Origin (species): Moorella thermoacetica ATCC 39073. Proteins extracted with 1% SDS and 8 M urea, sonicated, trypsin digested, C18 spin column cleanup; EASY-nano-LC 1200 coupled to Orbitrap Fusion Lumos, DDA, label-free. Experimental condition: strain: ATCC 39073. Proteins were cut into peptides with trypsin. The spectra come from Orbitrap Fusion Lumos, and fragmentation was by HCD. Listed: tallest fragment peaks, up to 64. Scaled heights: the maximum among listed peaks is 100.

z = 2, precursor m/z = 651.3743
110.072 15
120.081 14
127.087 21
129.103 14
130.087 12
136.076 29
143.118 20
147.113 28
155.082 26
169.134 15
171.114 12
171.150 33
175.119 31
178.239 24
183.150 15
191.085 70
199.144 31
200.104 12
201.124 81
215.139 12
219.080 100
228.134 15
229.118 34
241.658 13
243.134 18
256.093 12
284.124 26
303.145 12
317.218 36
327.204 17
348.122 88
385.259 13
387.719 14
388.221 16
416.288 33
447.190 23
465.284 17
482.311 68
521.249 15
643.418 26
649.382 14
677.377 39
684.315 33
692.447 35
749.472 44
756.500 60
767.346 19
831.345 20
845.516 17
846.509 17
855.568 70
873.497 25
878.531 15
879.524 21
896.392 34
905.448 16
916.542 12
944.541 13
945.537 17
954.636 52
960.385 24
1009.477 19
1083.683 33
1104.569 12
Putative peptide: M[+15.9949]AEVVLNIVGIK
Conf.: fairly confident, 90%
Modified residues: oxidation on M1 | Formula: C58H104N14O17S | Theoretical neutral mass: 1300.7425 Da | Precursor error: -6.5 ppm | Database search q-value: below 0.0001 | Precursor neutral mass: 1300.734 Da | Residues the ladder does not order: M1-A2, N7-I8, G10-I11
Ions assigned: 129.103 = y1-H2O, 130.087 = y1-NH3, 147.113 = y1, 155.082 = b2-CH4SO, 191.085 = a2, 219.080 = b2, 284.124 = b3-CH4SO, 317.218 = y3, 327.204 = internal VLN, 348.122 = b3, 416.288 = y4, 447.190 = b4, 643.418 = y6, 756.500 = y7, 855.568 = y8, 954.636 = y9, 1083.683 = y10
Likely also present: YRPFLPVAQEGPLPPLR, charge 3, m/z 650.70; its peaks: 175.119 = y1, 385.259 = y3, 482.311 = y4, 677.377 = b5, 692.447 = y6, 749.472 = y7, 873.497 = b7, 944.541 = b8